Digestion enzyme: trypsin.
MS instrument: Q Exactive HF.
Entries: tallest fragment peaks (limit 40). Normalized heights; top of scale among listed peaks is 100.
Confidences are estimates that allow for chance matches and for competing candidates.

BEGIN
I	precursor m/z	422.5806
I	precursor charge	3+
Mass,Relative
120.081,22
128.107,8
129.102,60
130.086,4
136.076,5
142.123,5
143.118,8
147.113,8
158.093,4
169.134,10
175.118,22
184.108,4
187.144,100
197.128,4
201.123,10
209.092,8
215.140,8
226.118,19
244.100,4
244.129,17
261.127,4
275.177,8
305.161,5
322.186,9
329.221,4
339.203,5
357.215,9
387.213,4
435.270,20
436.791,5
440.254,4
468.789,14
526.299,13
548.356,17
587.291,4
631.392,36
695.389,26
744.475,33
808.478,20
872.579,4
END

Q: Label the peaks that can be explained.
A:
* 175.118 = y1
* 322.186 = y2
* 435.270 = y3
* 548.356 = y4
* 695.389 = y5
* 808.478 = y6
* 468.789 = y7²⁺
* 526.299 = y8²⁺
* 215.140 = b2
* 158.093 = y1-NH3
* 305.161 = y2-NH3
* 631.392 = y5-CH4SO
* 744.475 = y6-CH4SO
* 436.791 = y7-CH4SO²⁺
* 197.128 = b2-H2O
* 440.254 = b4-H2O
* 187.144 = a2
* 244.129 = int. DK
* 261.127 = int. IM(ox)
* 357.215 = int. LDK
* 120.081 = Imm-F

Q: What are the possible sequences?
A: TLDKIM(ox)ILFR
Confidence: almost certain, 99%
Runners-up: -